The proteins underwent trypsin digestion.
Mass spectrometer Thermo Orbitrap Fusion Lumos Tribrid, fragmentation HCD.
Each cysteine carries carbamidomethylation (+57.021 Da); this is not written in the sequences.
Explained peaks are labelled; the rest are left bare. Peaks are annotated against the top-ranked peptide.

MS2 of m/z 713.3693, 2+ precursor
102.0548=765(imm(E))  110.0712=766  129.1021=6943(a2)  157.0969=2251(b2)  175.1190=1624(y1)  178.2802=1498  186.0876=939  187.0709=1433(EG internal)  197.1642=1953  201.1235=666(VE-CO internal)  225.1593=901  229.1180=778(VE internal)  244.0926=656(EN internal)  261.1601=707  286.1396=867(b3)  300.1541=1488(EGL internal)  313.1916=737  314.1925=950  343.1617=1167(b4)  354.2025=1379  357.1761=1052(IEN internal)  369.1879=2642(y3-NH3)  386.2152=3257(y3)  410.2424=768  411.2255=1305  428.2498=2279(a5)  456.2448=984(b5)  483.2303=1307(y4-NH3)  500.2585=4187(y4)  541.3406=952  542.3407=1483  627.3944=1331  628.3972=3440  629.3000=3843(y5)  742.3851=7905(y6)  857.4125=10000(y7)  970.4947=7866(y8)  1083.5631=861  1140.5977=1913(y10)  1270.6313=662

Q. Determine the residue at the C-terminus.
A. Residue: arginine (R).

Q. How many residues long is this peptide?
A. Residue count: 13.

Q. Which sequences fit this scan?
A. GVEGLIDIENPNR
Probability: 0.99
Alternative assignments: n/a

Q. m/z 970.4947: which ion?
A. The ion observed at m/z 970.4947 is y8. It represents the last 8 residues (IDIENPNR), charge 1+.

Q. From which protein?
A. 28 kDa heat- and acid-stable phosphoprotein (PDAP1, Q13442), residues 76 to 88.

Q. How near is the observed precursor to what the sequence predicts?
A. Theoretical m/z = 713.3703, thus error = -1.3 ppm.

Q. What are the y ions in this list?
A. y1, y3, y4, y5, y6, y7, y8 and y10.